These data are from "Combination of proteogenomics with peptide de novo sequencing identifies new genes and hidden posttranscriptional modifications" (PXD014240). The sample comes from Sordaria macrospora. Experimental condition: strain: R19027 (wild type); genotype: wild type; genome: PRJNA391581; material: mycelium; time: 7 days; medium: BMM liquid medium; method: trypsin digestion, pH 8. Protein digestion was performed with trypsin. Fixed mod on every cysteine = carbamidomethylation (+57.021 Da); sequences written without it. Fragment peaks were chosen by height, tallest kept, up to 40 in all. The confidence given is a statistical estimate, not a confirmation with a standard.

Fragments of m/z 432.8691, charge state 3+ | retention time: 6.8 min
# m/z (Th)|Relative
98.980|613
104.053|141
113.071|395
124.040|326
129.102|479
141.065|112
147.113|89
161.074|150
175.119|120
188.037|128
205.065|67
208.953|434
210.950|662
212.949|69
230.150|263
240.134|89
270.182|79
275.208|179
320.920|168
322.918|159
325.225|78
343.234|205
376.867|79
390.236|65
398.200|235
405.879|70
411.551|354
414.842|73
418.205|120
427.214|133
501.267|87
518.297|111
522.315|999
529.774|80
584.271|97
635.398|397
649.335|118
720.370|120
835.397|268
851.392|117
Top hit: GM[+15.9949]GSIDAMQDKK - almost certain, 99%
Modifications: oxidation on M2
Elemental formula: C51H89N15O20S2
Calculated monoisotopic mass: 1295.5850 Da
Mass error: +0.4 ppm
Intensity explained: 24%
Bonds covered: 8 of 11
Taxon: Sordaria macrospora
Fragment ions: 147.113 = y1+; 275.208 = y2+; 390.236 = y3+; 518.297 = y4+; 649.335 = y5+; 720.370 = y6+; 835.397 = y7+; 418.205 = y7++; 205.065 = b2+; 129.102 = y1-H2O+; 501.267 = y4-NH3+; 141.065 = b2-CH4SO+; 584.271 = b7-CH4SO+; 104.053 = M immonium